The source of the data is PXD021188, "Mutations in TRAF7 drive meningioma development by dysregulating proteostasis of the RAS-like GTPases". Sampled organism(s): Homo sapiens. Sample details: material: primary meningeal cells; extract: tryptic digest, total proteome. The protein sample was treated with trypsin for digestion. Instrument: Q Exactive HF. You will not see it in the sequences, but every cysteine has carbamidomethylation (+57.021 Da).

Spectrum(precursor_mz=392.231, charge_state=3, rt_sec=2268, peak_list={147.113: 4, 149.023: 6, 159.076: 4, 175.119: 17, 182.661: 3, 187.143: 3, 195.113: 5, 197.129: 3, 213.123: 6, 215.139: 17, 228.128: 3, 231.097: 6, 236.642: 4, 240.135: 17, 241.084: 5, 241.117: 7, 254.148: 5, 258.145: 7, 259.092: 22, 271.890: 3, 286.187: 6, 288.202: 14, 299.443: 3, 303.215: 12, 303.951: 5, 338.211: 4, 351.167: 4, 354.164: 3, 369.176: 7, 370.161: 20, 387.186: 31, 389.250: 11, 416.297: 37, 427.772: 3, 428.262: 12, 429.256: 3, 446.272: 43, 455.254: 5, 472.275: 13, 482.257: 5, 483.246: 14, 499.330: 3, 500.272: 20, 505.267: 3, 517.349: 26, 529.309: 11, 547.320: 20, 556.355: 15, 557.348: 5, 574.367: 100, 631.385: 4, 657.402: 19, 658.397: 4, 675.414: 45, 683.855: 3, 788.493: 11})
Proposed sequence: KEEITGTLRK (99%)
Modified residues: none | Calculated mass: 1173.6717 Da | Matched intensity: 71% | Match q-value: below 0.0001 | Protein: Talin-1 (TLN1, Q9Y490) | Protein positions: 138-147 | Protein's organism: Homo sapiens
Fragment matches: y1 at 147.113, y2 at 303.215, y3 at 416.297, y4 at 517.349, y5 at 574.367, y6 at 675.414, y6²⁺ at 338.211, y7 at 788.493, b2 at 258.145, b3 at 387.186, b4 at 500.272, y2-NH3 at 286.187, y4-H2O at 499.330, y5-H2O at 556.355, y6-H2O at 657.402, b2-H2O at 240.135, b2-NH3 at 241.117, b3-H2O at 369.176, b3-NH3 at 370.161, b4-H2O at 482.257, b4-NH3 at 483.246, a4 at 472.275, internal-TG at 159.076, internal-IT-CO at 187.143, internal-IT-H2O at 197.129, internal-IT at 215.139, internal-EE-CO at 231.097, internal-EE-H2O at 241.084, internal-EE at 259.092, internal-GTLR at 428.262